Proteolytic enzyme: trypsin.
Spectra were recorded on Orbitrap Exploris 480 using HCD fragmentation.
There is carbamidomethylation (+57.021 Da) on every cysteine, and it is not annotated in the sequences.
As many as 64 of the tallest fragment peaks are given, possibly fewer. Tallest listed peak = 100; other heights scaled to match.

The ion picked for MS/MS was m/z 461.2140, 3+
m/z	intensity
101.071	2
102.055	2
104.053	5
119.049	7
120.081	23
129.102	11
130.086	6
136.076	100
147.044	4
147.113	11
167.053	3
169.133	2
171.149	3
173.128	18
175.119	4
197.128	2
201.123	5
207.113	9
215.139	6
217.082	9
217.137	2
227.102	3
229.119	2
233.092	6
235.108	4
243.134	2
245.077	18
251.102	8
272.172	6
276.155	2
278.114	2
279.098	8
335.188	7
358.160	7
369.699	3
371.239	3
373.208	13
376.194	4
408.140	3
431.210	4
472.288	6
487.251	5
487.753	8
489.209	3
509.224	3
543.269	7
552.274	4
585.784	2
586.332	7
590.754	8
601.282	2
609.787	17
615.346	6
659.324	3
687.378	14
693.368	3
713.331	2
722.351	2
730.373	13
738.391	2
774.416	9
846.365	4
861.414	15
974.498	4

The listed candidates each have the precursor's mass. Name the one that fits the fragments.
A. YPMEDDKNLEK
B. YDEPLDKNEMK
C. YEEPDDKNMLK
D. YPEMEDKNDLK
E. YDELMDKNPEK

Choose E, YDELMDKNPEK. b and y ion matches: 4 for A, 9 for B, 2 for C, 3 for D and 14 for E.

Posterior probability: 99%
Fragment annotation:
y1	147.113
y2	276.155
y3	373.208
y4	487.251
y5	615.346
y6	730.373
y7	861.414
y7(2+)	431.210
y8	974.498
y8(2+)	487.753
y9(2+)	552.274
y10(2+)	609.787
b2	279.098
b3	408.140
y1-18	129.102
y1-17	130.086
y9-18(2+)	543.269
a2	251.102
EL-28 internal	215.139
DE-28 internal	217.082
PE internal	227.102
EL internal	243.134
DE internal	245.077
DEL internal	358.160
MDKN internal	489.209
imm E	102.055
imm M	104.053
imm Y	136.076